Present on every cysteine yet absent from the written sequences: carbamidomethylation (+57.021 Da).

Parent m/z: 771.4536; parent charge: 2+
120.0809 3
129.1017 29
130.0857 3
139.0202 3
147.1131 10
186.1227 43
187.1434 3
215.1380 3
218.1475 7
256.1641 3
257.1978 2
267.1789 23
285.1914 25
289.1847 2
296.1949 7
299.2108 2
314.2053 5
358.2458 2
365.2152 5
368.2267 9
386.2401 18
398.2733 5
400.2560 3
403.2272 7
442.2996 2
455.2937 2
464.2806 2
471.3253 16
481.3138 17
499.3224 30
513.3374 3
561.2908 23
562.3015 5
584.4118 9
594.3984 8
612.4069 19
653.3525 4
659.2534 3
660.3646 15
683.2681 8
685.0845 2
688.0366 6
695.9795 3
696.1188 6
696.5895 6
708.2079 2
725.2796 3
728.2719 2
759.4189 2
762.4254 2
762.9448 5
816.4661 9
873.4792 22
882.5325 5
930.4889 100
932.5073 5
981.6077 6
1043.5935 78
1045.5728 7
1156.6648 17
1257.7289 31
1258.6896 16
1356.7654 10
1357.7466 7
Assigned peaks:
y1: 147.1131
y2: 218.1475
y3: 289.1847
y4: 403.2272
y6: 561.2908
y7: 660.3646
y9: 816.4661
y10: 873.4792
y11: 930.4889
y12: 1043.5935
y13: 1156.6648
y14: 1257.7289
y15: 1356.7654
b2: 186.1227
b3: 285.1914
b4: 386.2401
b5: 499.3224
b6: 612.4069
b10: 882.5325
b11: 981.6077
y1-H2O: 129.1017
y1-NH3: 130.0857
b3-H2O: 267.1789
b4-H2O: 368.2267
b5-H2O: 481.3138
b6-H2O: 594.3984
a3: 257.1978
a4: 358.2458
a5: 471.3253
a6: 584.4118
p-NH3²⁺: 762.9448
int. TI-CO: 187.1434
int. TI: 215.1380
int. GVV: 256.1641
int. VTI-H2O: 296.1949
int. VTI: 314.2053
int. KVTI: 442.2996
Best hit: GKVTIIGGGVVGTNAAK
Confidence: 99%
Chemical formula: C67H120N20O21; Explained intensity: 84%; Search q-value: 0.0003; Precursor neutral mass: 1540.893 Da; Residues the ladder does not order: G1-K2, G9-V10, G12-T13

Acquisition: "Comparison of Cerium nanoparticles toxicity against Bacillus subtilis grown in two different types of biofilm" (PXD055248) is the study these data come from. The sample under study is from Bacillus subtilis. The sample: strain: NCIB3610. Cleavage enzyme: trypsin. MS instrument: Q Exactive.